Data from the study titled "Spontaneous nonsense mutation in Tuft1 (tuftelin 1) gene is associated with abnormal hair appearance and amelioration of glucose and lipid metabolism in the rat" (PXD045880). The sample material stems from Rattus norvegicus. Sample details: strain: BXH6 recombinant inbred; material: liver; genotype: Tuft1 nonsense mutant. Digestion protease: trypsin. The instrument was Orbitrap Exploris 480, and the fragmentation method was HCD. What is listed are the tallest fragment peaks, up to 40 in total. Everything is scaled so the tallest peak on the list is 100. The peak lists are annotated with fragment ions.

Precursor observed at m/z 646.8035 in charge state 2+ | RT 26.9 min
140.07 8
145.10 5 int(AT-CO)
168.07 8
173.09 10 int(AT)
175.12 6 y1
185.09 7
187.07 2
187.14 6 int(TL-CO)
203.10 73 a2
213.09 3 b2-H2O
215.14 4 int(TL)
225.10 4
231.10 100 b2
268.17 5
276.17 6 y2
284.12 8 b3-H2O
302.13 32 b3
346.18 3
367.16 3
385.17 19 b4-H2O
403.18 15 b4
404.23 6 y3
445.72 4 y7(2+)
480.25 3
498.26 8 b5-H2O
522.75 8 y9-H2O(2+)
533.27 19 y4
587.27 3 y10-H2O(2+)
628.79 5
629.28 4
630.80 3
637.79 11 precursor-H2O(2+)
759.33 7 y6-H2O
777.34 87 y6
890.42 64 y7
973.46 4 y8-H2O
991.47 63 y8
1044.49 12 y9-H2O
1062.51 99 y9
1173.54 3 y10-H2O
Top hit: TEATLEDEQTR
Confidence in the match: 99%
Share of listed intensity explained: 93%; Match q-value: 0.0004; Protein: Ribosome-binding protein 1 (Rrbp1, F1M853); Position in protein: 1340-1350; Species: Rattus norvegicus; Neutral mass: 1291.592 Da; Residues whose order the peaks leave open: T1-E2, E6-D7